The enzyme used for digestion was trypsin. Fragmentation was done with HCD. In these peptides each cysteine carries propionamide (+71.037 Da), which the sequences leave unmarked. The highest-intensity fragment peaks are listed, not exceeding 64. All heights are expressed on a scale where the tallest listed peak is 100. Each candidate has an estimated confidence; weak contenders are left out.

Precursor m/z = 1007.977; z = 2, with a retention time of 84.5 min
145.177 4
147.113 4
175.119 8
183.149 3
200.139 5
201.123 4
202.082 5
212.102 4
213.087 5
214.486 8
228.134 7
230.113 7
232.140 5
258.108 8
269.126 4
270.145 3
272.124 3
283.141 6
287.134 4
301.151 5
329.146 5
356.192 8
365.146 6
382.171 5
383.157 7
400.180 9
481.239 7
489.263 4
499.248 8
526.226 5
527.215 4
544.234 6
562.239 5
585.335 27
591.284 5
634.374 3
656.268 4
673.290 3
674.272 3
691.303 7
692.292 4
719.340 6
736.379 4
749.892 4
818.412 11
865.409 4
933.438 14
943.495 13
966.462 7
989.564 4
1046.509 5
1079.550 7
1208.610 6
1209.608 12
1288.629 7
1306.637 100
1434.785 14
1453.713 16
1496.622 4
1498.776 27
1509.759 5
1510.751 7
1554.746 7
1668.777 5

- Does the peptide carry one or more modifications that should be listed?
  No.

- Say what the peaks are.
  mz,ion
175.119,y1
200.139,int VQ-28
202.082,int NS
228.134,int VQ
258.108,b3-18
269.126,int TAN-18
287.134,int TAN
329.146,b4-18
544.234,b6-18
562.239,b6
591.284,y5
691.303,b7-18
692.292,b7-17
719.340,y6
818.412,y7
933.438,y8
1046.509,y9
1209.608,y10
1288.629,y11-18
1306.637,y11
1453.713,y12
1554.746,y13
1668.777,y14

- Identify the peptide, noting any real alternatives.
  1. SSTANTFPYIDVQNSNTR - 0.99

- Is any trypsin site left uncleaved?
  None present.

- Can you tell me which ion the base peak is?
  The ion y11 accounts for m/z 1306.637: the last 11 residues (PYIDVQNSNTR), charge 1+.

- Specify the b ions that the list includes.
  b6.

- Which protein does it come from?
  Putative ABC transporter (ycf24, A0A891ZP41, Phaeocystis globosa), residues 404 to 421.